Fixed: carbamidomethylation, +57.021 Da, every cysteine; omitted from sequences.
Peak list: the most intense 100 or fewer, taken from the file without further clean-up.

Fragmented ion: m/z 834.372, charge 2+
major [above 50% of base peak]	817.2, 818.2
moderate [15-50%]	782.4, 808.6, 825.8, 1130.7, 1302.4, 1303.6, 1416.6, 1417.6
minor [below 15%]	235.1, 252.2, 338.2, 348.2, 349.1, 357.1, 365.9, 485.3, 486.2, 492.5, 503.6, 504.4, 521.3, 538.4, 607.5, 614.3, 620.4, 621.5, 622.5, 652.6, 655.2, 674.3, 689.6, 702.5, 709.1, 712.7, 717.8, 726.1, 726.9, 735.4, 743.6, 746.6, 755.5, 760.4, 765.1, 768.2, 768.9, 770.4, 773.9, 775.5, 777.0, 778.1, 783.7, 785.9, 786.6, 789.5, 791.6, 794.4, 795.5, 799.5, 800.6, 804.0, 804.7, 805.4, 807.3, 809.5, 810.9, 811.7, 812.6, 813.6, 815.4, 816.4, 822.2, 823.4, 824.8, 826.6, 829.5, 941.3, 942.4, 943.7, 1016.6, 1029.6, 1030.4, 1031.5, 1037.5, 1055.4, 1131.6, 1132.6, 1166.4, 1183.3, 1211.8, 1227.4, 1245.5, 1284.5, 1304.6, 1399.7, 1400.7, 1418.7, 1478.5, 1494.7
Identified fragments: [(485.3, "y3"), (614.3, "y4"), (829.5, "y6"), (1029.6, "y8"), (1130.7, "y9"), (1416.6, "y12"), (252.2, "b2"), (538.4, "b5"), (1399.7, "y12-NH3"), (348.2, "b3-H2O"), (521.3, "b5-NH3"), (1037.5, "b10-NH3"), (825.8, "p-H2O²⁺"), (486.2, "y3 13C"), (1131.6, "y9 13C"), (1417.6, "y12 13C")]
Sequence: NHNGDTSISQEFYR
Certainty: 99%
Next best: none in contention
Monoisotopic mass: 1666.7336 Da | Share of listed intensity explained: 24% | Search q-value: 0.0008 | Source protein: Probable alpha/beta-glucosidase agdC (M408DRAFT_328656, A0A0C2XLJ6) | Location: 615-628 | Order not shown by the fragments: N1-H2, N3-D5, S7-I8, S9-Q10, F12-R14

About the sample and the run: Taxon: Serendipita vermifera MAFF 305830. Sample details: method: 2D LC-MS/MS, LTQ Orbitrap. Proteolytic enzyme: trypsin. MS2 resolution: low (0.5 m/z tolerance).